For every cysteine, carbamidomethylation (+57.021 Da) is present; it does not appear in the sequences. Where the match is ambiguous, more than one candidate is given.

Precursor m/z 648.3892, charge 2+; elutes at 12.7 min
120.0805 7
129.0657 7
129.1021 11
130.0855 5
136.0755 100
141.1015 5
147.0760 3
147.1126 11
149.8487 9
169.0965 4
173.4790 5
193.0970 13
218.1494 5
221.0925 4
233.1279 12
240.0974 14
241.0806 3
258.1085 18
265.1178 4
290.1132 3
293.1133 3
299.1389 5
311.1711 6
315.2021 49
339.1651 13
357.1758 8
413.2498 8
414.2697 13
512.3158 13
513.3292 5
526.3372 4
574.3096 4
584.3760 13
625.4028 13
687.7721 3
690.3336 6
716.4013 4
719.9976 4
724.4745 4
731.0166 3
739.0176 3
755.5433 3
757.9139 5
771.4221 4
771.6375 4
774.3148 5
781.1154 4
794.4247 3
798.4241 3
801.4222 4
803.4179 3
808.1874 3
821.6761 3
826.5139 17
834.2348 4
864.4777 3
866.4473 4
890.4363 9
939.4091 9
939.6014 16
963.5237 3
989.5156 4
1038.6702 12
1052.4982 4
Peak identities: 147.1126 -> y1 +K; 218.1494 -> y2 +A; 315.2021 -> y3 +P; 414.2697 -> y4 +V; 584.3760 -> y6 +AV; 826.5139 -> y7 +K[+114.0429]; 939.6014 -> y8 +I; 1038.6702 -> y9 +V; 258.1085 -> b2 +EQ; 357.1758 -> b3 +V; 129.1021 -> y1-H2O; 130.0855 -> y1-NH3; 240.0974 -> b2-H2O; 241.0806 -> b2-NH3; 339.1651 -> b3-H2O; 413.2498 -> int K[+114.0429]AV; 512.3158 -> int K[+114.0429]AVV; 526.3372 -> int VIK[+114.0429]A
Best hit: EQVIK[+114.0429]AVVPAK (99%)
Mods: a diglycine remnant of ubiquitin on K5 | Chemical formula: C58H102N16O17 | Intensity explained: 42% | Bond coverage: 8 of 10 | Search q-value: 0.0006 | From protein: S-adenosylmethionine synthase isoform type-1 (Mat1a, Q91X83)

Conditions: Source organism: Mus musculus. Experimental condition: material: liver tissue; health: hepatocellular carcinoma. The protease here was trypsin. Instrument and fragmentation method: Orbitrap Fusion, HCD.